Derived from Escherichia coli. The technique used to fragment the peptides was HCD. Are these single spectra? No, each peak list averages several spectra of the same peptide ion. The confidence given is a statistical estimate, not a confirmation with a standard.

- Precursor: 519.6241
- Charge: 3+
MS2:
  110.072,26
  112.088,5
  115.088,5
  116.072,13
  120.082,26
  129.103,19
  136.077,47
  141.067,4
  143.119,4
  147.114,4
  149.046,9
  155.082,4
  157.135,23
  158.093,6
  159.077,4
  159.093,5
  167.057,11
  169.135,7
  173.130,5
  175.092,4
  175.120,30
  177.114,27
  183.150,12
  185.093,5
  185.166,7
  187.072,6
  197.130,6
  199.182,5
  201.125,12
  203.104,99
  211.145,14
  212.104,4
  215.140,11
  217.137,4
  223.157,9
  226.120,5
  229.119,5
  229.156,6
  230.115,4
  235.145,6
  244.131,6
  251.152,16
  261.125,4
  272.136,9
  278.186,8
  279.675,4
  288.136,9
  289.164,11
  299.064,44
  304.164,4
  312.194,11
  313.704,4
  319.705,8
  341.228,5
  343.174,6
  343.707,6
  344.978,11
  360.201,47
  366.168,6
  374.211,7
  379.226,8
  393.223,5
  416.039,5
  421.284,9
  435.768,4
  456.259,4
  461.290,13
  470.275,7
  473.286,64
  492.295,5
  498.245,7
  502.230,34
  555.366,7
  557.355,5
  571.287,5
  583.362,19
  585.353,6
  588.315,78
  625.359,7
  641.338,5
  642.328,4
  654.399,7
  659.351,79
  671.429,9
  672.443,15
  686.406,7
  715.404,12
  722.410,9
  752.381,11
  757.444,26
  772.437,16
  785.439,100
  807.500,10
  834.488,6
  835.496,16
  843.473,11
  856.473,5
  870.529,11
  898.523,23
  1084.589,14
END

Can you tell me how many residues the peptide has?
14 amino acid residues.

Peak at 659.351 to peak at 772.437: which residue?
The gap amounts to 113.086; the matching residue is leucine or isoleucine (L/I) at residue mass 113.084.

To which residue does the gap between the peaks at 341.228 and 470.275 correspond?
A difference of 129.047 is observed; it matches glutamate (E), residue mass 129.043.

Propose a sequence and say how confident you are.
  AIREIMALADLANR: 99%

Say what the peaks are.
m/z 112.09: imm(R-NH3)
m/z 157.14: a(2)
m/z 158.09: y(1)-NH3
m/z 159.08: int(AD-CO)
m/z 175.12: y(1)
m/z 187.07: int(AD)
m/z 201.13: int(DL-CO)
m/z 229.12: int(DL)
m/z 272.14: y(2)-NH3
m/z 289.16: y(2)
m/z 341.23: b(3)
m/z 343.17: y(3)-NH3
m/z 360.20: y(3)
m/z 393.22: b(7)^2
m/z 456.26: y(4)-NH3
m/z 470.28: b(4)
m/z 473.29: y(4)
m/z 555.37: a(5)
m/z 571.29: y(5)-NH3
m/z 583.36: b(5)
m/z 588.32: y(5)
m/z 641.34: y(6)-H2O
m/z 642.33: y(6)-NH3
m/z 659.35: y(6)
m/z 757.44: a(7)
m/z 772.44: y(7)
m/z 785.44: b(7)
m/z 843.47: y(8)
m/z 870.53: a(8)
m/z 898.52: b(8)
m/z 1084.59: b(10)

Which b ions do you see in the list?
b3, b4, b5, b7, b8 and b10.